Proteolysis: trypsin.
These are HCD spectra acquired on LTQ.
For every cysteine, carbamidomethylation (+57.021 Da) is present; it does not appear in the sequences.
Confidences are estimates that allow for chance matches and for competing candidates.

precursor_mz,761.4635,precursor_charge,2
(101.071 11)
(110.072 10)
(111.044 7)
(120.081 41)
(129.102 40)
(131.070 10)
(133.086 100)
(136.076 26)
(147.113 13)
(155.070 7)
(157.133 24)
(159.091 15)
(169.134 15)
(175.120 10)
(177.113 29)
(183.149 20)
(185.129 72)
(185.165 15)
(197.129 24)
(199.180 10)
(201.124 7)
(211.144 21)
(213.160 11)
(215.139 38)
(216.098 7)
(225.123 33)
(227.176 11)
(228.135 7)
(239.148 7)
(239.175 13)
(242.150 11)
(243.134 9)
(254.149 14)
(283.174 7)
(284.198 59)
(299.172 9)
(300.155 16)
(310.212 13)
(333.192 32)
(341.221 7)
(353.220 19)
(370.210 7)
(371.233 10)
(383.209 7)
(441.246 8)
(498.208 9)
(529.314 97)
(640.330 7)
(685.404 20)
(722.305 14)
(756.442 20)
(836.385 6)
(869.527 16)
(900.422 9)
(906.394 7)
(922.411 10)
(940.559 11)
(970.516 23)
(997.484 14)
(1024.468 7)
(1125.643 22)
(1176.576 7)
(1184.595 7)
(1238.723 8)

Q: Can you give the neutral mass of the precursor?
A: With 1.00728 as the proton mass, (m/z − 1.00728) × 2 = 1520.912 Da.

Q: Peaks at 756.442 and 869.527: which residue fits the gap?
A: For a gap of 113.085, the match is leucine or isoleucine (L/I), with residue mass 113.084.

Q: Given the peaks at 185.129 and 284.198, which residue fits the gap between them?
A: The gap is 99.069, which matches valine (V), residue mass 99.068.

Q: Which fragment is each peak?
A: 147.113 -> y1 +K, 333.192 -> y2 +W, 529.314 -> y4 +PV, 685.404 -> y6 +GV, 756.442 -> y7 +A, 869.527 -> y8 +L, 940.559 -> y9 +A, 1125.643 -> y11 +GQ, 1238.723 -> y12 +I, 185.129 -> b2 +AL, 284.198 -> b3 +V, 129.102 -> y1-H2O, 370.210 -> y7-NH3++, 157.133 -> a2, 228.135 -> internal AGV, 242.150 -> internal LAG, 254.149 -> internal GVP, 299.172 -> internal IGQ, 341.221 -> internal LAGV, 353.220 -> internal GVPV, 383.209 -> internal PVW, 101.071 -> imm Q, 159.091 -> imm W

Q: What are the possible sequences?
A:
1) ALVIGQALAGVPVWK 99%

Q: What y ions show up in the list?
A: y1, y2, y4, y6, y7, y8, y9, y11 and y12.